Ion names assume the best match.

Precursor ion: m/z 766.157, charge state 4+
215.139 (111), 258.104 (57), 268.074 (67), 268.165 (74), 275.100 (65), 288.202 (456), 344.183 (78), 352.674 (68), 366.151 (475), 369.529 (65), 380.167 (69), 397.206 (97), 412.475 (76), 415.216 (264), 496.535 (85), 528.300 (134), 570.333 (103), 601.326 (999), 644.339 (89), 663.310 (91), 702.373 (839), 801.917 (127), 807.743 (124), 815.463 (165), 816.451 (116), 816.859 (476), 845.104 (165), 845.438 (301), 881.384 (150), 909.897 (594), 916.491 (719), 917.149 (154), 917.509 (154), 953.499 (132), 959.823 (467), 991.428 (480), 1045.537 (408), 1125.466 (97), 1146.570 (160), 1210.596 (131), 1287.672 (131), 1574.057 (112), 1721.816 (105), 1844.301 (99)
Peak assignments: 215.139 (internal-TL), 288.202 (y_2), 344.183 (internal-IET), 397.206 (b_4-H2O), 415.216 (b_4), 528.300 (b_5), 601.326 (y_5), 644.339 (y_12++), 702.373 (y_6), 801.917 (y_15++), 815.463 (y_7), 845.104 (y_22+++), 845.438 (y_22+++ iso1), 916.491 (y_24+++), 1045.537 (y_9), 1146.570 (y_20++), 1210.596 (y_21++), 1287.672 (y_12)
Peptide matches:
  AIETLIKNFHQYSVEGGKETLTPSELR as its M+1 isotope (prob. 0.90)
PTMs: none
Chemical formula: C136H218N36O44
Monoisotopic mass: 3059.5928 Da
Precursor neutral mass: 3060.599 Da (M+1 peak)

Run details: The biological source of the sample is Homo sapiens. Sample conditions: material: urine; method: MStern blot, Q Exactive, 75 min gradient, DDA. Protease: trypsin. Ions fragmented via HCD.